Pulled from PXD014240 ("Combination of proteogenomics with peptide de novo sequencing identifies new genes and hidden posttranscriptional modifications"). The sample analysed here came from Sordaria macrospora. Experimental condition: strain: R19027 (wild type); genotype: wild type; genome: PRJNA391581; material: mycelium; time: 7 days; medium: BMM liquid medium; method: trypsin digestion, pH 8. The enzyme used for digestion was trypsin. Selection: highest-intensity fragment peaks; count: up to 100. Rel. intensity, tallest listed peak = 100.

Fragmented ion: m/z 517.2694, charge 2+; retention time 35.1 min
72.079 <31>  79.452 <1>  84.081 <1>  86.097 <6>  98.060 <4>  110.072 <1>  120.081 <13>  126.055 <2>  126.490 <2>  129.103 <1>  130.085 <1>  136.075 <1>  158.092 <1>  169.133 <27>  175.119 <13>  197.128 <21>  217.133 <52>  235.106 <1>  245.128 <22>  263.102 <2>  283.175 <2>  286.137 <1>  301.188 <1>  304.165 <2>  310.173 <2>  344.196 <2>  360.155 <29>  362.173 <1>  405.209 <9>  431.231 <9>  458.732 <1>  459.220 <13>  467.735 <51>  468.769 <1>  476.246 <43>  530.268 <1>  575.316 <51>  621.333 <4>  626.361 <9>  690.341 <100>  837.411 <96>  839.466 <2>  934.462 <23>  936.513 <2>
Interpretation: VPFDVATER
ID confidence: very strong, 99%
Calculated mass: 1032.5240 Da | Matched intensity: 93% | Organism: Sordaria macrospora | Neutral mass: 1032.524 Da
Peak assignments: 175.119 [y1]; 304.165 [y2]; 405.209 [y3]; 476.246 [y4]; 575.316 [y5]; 690.341 [y6]; 837.411 [y7]; 934.462 [y8]; 467.735 [y8(2+)]; 197.128 [b2]; 344.196 [b3]; 459.220 [b4]; 158.092 [y1-17]; 458.732 [y8-18(2+)]; 169.133 [a2]; 431.231 [a4]; 217.133 [PF-28 internal]; 235.106 [FD-28 internal]; 245.128 [PF internal]; 263.102 [FD internal]; 286.137 [DVA internal]; 360.155 [PFD internal]; 362.173 [FDV internal]; 72.079 [imm(V)]; 120.081 [imm(F)]